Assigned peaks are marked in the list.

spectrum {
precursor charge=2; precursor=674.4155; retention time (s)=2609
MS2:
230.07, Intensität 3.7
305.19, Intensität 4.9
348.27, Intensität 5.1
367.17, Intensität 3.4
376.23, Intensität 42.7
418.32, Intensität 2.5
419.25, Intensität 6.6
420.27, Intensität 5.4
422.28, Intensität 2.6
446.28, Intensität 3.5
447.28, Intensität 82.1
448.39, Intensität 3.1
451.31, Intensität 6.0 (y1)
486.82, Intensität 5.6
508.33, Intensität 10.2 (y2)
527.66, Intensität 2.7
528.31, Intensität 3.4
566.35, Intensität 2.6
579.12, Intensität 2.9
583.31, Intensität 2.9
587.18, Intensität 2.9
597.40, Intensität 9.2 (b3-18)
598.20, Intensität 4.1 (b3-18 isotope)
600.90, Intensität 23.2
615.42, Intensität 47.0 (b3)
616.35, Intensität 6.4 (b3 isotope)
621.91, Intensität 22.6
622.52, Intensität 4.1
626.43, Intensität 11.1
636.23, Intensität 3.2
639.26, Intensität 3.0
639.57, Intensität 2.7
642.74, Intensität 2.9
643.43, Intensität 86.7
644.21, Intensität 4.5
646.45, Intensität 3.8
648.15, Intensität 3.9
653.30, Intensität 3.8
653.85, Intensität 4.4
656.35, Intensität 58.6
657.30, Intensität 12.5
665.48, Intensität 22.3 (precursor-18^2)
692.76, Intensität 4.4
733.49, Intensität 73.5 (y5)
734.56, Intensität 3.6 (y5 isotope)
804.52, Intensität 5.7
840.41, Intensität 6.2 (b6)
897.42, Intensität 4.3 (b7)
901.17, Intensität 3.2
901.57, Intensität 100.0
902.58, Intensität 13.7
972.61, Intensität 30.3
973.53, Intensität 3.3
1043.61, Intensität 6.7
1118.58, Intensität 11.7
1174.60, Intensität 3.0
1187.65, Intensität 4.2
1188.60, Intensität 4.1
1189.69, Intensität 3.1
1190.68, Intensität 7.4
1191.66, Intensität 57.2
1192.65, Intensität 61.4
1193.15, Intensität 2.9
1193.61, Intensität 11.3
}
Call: (+304.21)-GPRPGAGK(+304.21) [40%]; or (+304.21)-AAPPGAGAK(+304.21) [20%]
The evidence is split between these peptides.
Precursor neutral mass: 1346.816 Da

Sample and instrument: Sample source (organism): Streptomyces formicae. Sample details: material: whole-cell biomass; medium: SFM agar; time: 5 days growth. Protease used: trypsin. The instrument in this experiment was Orbitrap Eclipse; ions were fragmented by CID. Expect fragment mass errors of up to 0.5 m/z.